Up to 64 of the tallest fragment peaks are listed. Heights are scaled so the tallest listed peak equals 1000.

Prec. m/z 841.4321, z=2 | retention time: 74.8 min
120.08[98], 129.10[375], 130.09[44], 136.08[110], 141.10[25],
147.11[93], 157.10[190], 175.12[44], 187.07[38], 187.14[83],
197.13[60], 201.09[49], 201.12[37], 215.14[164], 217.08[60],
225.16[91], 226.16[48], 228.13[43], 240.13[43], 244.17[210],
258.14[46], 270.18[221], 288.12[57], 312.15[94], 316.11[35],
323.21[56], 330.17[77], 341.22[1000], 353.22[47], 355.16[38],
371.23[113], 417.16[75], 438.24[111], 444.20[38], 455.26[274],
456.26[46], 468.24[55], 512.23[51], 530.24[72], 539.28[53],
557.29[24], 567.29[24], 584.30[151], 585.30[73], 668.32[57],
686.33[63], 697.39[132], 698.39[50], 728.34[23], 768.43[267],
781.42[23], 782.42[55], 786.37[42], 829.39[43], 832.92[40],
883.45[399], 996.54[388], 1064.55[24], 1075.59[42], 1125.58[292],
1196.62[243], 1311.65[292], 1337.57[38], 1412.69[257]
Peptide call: GVLTDAELDALENPPK
P(correct): 99%
Mods: none; Formula: C73H120N18O27; Cleavages seen: 14 of 15; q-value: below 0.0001; Order not shown by the fragments: G1-V2
Fragment matches: 147.11 (y1+); 244.17 (y2+); 341.22 (y3+); 455.26 (y4+); 584.30 (y5+); 697.39 (y6+); 768.43 (y7+); 883.45 (y8+); 996.54 (y9+); 1125.58 (y10+); 1196.62 (y11+); 1311.65 (y12+); 1412.69 (y13+); 157.10 (b2+); 270.18 (b3+); 371.23 (b4+); 557.29 (b6+); 686.33 (b7+); 130.09 (y1-NH3+); 226.16 (y2-H2O+); 323.21 (y3-H2O+); 438.24 (y4-NH3+); 353.22 (b4-H2O+); 468.24 (b5-H2O+); 539.28 (b6-H2O+); 668.32 (b7-H2O+); 129.10 (a2+); 832.92 (precursor-NH3++); 187.07 (internal DA); 187.14 (internal LT-CO); 197.13 (internal LT-H2O); 201.09 (internal AE); 215.14 (internal LT); 217.08 (internal TD); 288.12 (internal TDA); 312.15 (internal LTD-H2O); 316.11 (internal DAE); 330.17 (internal LTD); 417.16 (internal TDAE)

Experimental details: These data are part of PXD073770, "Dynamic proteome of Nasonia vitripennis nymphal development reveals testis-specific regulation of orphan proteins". Origin (species): Nasonia vitripennis. Proteolysis: trypsin. Spectrometer: Q Exactive HF.